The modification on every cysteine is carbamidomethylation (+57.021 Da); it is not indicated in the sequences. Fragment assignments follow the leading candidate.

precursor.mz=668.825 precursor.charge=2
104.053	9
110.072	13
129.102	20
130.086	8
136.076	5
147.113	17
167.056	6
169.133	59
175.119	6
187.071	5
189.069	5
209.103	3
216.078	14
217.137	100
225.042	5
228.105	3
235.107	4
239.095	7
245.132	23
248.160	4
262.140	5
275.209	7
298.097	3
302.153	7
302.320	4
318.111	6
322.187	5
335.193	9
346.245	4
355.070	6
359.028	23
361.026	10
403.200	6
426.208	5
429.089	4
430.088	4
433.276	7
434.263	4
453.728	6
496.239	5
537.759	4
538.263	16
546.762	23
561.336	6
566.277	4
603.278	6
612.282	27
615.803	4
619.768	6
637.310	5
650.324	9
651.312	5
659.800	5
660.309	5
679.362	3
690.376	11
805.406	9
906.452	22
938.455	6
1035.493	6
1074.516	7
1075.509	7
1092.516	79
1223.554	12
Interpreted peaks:
* 104.053 = immonium M
* 129.102 = y1-H2O+
* 130.086 = y1-NH3+
* 147.113 = y1+
* 187.071 = internal GE
* 189.069 = internal MG
* 217.137 = a2+
* 245.132 = b2+
* 275.209 = y2+
* 302.153 = b3+
* 318.111 = internal MGE
* 346.245 = y3+
* 433.276 = y4+
* 453.728 = y8++
* 537.759 = y10-H2O++
* 546.762 = y10++
* 561.336 = y5+
* 603.278 = y11-H2O++
* 612.282 = y11++
* 660.309 = prec-NH3++
* 690.376 = y6+
* 805.406 = y7+
* 906.452 = y8+
* 1035.493 = y9+
* 1092.516 = y10+
* 1223.554 = y11+
Likeliest peptide: IMGETDEQSAKK
Certainty: 99%
Formula: C54H93N15O22S | Monoisotopic mass: 1335.6340 Da | Explained intensity: 59% | Bonds covered: 11 of 11 | Measured neutral mass: 1335.635 Da | Residues whose order the peaks leave open: none

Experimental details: Source organism: Giardia duodenalis assemblage B. Sample conditions: strain: WBC6; material: trophozoites; genotype: wild type (untransfected); medium: modified TYI-S-33. Proteins were cut into peptides with trypsin. Mass spectrometer Q Exactive HF, fragmentation HCD.